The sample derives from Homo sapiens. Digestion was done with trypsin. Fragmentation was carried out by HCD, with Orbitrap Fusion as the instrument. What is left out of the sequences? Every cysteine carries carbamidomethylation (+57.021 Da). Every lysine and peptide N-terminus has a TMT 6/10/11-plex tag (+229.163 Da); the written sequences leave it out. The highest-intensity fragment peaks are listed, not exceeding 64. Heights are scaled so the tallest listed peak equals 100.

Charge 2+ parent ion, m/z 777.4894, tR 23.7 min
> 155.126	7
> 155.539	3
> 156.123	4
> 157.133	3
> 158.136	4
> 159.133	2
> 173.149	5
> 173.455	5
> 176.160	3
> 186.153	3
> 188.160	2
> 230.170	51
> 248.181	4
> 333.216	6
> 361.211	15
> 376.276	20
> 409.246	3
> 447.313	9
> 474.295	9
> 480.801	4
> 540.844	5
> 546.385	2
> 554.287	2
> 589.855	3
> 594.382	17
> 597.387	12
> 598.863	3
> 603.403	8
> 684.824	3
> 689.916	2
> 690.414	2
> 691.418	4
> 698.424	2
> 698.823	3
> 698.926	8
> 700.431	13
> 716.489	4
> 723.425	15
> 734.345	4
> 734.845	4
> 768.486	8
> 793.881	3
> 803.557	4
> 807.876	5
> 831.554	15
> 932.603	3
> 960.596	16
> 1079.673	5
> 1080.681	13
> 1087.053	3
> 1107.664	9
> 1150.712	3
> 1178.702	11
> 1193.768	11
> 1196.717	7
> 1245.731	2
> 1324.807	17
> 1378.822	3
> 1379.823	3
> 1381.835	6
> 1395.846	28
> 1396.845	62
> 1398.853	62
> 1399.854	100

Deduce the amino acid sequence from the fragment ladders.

The precursor's neutral mass is 1552.964 Da, given m/z 777.4894 and charge 2+.

For the y series, read from the C-terminus and start from water plus a proton (19.018):
y1 376.276: +357.258 = K(+229.16)
y2 447.313: +71.037 = A
y3 594.382: +147.069 = F
y4 723.425: +129.043 = E
y5 1080.681: +357.256 = K(+229.16)
y6 1193.768: +113.087 = L/I
Going from the last y ion to the whole peptide (MH+): 360.20 = M with the terminal +229.16

From the N-terminus, the b series, with one proton (1.007) as its origin:
b1 361.211: +360.204 = M with the terminal +229.16
b2 474.295: +113.084 = L/I
b3 831.554: +357.259 = K(+229.16)
b4 960.596: +129.042 = E
b5 1107.664: +147.068 = F
b6 1178.702: +71.038 = A
Last b ion to MH+ minus water: 357.26 = K(+229.16)

Peptide matched to the spectrum: MLKEFAK, computed mass 1552.962 Da. Note that the steps do not separate L from I.

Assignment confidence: 0.99
Labelled peaks: 230.17 -> cleaved tag, 376.28 -> y1, 594.38 -> y3, 960.60 -> b4, 723.43 -> y4, 831.55 -> b3, 361.21 -> b1, 1080.68 -> y5, 597.39 -> y6²⁺, 1193.77 -> y6, 1178.70 -> b6, 474.30 -> b2, 1107.66 -> b5, 447.31 -> y2, 768.49 -> precursor-H2O²⁺, 333.22 -> a1, 1079.67 -> a5, 540.84 -> y5²⁺, 803.56 -> a3, 480.80 -> b4²⁺, 932.60 -> a4, 589.86 -> b6²⁺, 1150.71 -> a6